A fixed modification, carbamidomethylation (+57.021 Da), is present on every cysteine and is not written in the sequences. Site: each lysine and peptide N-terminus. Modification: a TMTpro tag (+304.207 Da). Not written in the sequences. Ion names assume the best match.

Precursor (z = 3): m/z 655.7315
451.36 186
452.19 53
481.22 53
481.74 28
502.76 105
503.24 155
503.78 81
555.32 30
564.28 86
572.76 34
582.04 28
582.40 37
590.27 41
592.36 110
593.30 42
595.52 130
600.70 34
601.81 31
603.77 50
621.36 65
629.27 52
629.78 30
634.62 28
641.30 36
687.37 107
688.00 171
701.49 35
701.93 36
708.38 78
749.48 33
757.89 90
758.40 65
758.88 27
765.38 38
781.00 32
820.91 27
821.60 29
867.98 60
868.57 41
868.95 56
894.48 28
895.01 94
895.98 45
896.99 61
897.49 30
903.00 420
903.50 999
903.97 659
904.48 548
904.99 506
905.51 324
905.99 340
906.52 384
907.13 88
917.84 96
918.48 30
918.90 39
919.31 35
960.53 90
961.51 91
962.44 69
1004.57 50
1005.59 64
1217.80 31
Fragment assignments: 451.36 y1, 708.38 y4, 821.60 y5, 1217.80 y8, 687.37 y9^2, 592.36 b3, 572.76 b7^2, 701.49 b10^2, 757.89 b11^2, 564.28 y2 or a3, 452.19 y1 M+1, 593.30 b3 M+1
Possible identities:
#1 TADRPLWLGSLK [90%]
Chemical formula: C78[13C]14H151N19[15N]4O23
Monoisotopic mass: 1964.1704 Da
Error: +1.1 ppm
Bonds covered: 6 of 11
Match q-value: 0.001
Source protein: Malonyl CoA-acyl carrier protein transacylase (KY5_7335, A0A291QLL4)
Protein positions: 365-376
Taxon: Streptomyces formicae
Neutral mass: 1964.173 Da

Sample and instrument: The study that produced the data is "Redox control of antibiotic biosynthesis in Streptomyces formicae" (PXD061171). Sampled organism(s): Streptomyces formicae. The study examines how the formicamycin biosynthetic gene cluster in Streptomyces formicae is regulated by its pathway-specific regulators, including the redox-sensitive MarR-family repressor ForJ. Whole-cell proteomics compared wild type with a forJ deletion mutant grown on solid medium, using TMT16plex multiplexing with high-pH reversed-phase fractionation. The digestion used trypsin. Acquisition: CID on Orbitrap Eclipse. Fragment masses are of low resolution, good to about 0.5 m/z.